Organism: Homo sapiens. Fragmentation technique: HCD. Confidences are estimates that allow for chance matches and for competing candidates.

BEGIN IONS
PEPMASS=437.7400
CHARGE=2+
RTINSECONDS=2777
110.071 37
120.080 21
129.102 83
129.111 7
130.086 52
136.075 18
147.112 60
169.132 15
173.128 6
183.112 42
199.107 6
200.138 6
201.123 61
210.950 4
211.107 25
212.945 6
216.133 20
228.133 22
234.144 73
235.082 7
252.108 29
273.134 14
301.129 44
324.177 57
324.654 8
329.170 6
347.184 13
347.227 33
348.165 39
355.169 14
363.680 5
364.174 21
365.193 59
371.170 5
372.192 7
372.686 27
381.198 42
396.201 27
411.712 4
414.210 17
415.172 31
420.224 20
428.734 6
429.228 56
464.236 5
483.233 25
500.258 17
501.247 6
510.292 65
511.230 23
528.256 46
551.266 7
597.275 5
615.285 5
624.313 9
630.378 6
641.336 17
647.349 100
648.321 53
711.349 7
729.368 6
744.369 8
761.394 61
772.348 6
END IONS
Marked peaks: 147.112 y(1) +K; 234.144 y(2) +S; 347.227 y(3) +L; 510.292 y(4) +Y; 647.349 y(5) +H; 324.177 y(5) 2+; 761.394 y(6) +N; 381.198 y(6) 2+; 228.133 b(2) +LN; 365.193 b(3) +H; 528.256 b(4) +Y; 641.336 b(5) +L; 129.102 y(1)-H2O; 130.086 y(1)-NH3; 216.133 y(2)-H2O; 744.369 y(6)-NH3; 372.192 y(6)-H2O 2+; 372.686 y(6)-NH3 2+; 211.107 b(2)-NH3; 347.184 b(3)-H2O; 348.165 b(3)-NH3; 511.230 b(4)-NH3; 624.313 b(5)-NH3; 711.349 b(6)-NH3; 200.138 a(2); 500.258 a(4); 428.734 p-H2O 2+; 429.228 p-NH3 2+; 173.128 int LS-CO; 183.112 int LS-H2O; 201.123 int LS; 252.108 int NH; 273.134 int HY-CO; 301.129 int HY; 414.210 int HYL; 415.172 int NHY; 501.247 int HYLS; 110.071 Imm-H; 136.075 Imm-Y
Assignment: LNHYLSK, 0.99
PTMs: none; Molecular formula: C40H63N11O11; Calculated monoisotopic mass: 873.4709 Da; Share of listed intensity explained: 82%; Cleavages seen: 6 of 6; From protein: Prostaglandin reductase 3 (PTGR3, Q8N4Q0); Organism: Homo sapiens; Observed mass: 873.465 Da; Residues the ladder does not order: none